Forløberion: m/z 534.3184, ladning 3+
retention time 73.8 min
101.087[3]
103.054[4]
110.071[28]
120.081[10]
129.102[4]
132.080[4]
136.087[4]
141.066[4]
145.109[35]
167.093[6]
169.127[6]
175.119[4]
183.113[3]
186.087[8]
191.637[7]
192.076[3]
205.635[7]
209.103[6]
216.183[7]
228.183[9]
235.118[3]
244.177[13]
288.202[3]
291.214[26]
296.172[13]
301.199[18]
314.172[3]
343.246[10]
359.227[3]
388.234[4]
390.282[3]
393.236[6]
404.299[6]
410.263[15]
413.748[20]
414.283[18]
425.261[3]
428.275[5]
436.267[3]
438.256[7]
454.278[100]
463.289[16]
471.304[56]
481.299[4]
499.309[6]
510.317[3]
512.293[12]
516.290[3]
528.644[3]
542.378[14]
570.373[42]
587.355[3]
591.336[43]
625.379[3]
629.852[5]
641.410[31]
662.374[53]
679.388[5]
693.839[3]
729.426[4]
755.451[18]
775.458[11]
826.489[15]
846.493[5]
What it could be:
  [+144.1021]-VVAGVANALAHK[+144.1021]Y (confident, 99%)
Modifications: an iTRAQ 4-plex tag on the N-terminus and an iTRAQ 4-plex tag on K12; Monoisotopic mass: 1599.9340 Da; Precursor error: -0.4 ppm; Explained intensity: 71%; Bond coverage: 11 of 12; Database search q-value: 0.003; Neutral mass: 1599.933 Da; Cleavage: one end was not made by the enzyme
Peaks accounted for:
110.071 Imm-H
145.109 intact tag
186.087 internal AN
209.103 internal AH
216.183 a1
244.177 b1
296.172 y3++
343.246 b2
388.234 y5++
410.263 internal HK[+144.1021]
414.283 b3
436.267 y2-H2O
454.278 y2
471.304 b4
481.299 internal AHK[+144.1021]
516.290 y8++
528.644 parent-NH3+++
542.378 a5
570.373 b5
591.336 y3
629.852 y11++
641.410 b6
662.374 y4
679.388 y12++
755.451 b7
775.458 y5
826.489 b8
846.493 y6

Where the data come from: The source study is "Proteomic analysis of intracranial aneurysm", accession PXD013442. The sample was sourced from Homo sapiens. The sample: material: brain vessel tissue; groups in itraq mix: control and three intracranial aneurysm subgroups (pooled). The enzyme used for digestion was trypsin. Measured on LTQ Orbitrap (HCD).